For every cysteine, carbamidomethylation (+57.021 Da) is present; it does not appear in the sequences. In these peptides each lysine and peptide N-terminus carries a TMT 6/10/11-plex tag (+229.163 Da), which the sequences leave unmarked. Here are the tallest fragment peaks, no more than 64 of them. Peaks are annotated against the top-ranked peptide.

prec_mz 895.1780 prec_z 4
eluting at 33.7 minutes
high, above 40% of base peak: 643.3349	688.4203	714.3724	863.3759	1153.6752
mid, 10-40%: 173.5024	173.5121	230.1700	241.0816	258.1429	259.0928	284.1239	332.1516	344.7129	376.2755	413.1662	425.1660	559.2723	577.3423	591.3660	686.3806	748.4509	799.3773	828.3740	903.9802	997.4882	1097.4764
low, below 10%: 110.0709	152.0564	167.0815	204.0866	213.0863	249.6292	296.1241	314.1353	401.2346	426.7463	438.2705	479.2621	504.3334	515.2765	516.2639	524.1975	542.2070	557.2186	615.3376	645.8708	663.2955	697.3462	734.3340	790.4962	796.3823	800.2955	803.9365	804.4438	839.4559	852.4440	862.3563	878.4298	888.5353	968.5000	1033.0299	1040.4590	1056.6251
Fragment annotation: {"110.07": "Imm-H", "230.17": "intact tag", "241.08": "internal EE-H2O", "259.09": "internal EE", "284.12": "internal PGE", "344.71": "y4 2+", "376.28": "y1", "401.23": "b2", "413.17": "internal PGEE", "504.33": "y2", "515.28": "b3", "542.21": "internal PGEEE", "577.34": "y9 2+", "591.37": "y3", "615.34": "a4", "643.33": "b4", "645.87": "y10 2+", "686.38": "a5", "688.42": "y4", "697.35": "b5-NH3", "714.37": "b5", "803.94": "y13 2+", "804.44": "y13 2+ iso1", "839.46": "y14 2+", "888.54": "y6", "903.98": "y15 2+", "968.50": "y16 2+", "997.49": "b8", "1033.03": "y17 2+", "1056.63": "y8", "1153.68": "y9"}
Hits:
- GNNQAPGEEEEEEEEATNTHPPASLPSQK, 0.99
Modified residues: only the fixed ones | Chemical formula: C143[13C]8H235N39[15N]2O59 | Monoisotopic mass: 3576.6858 Da | Error: -0.8 ppm | Source protein: Chromogranin-A (CHGA, P10645) | Precursor neutral mass: 3576.683 Da | Termini: one end was not made by the enzyme | Order not fixed by the main ion series: G1-N2, P6-E8, T17-T19, P22-A23, S24-L25

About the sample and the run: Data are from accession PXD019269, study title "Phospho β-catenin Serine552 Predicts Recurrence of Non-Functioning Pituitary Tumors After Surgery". The sample comes from Homo sapiens. Sample conditions: material: pituitary tumour tissue; clinical group: non-functioning pituitary tumour; extract: TiO2 phosphopeptide enrichment; tmt channels: non-invasive/non-recurrent (126), invasive (127, 129), recurrent (130); fraction: bRPLC fraction 6. Cleaved with trypsin. The measurements used LTQ Orbitrap as the mass spectrometer and HCD for fragmentation.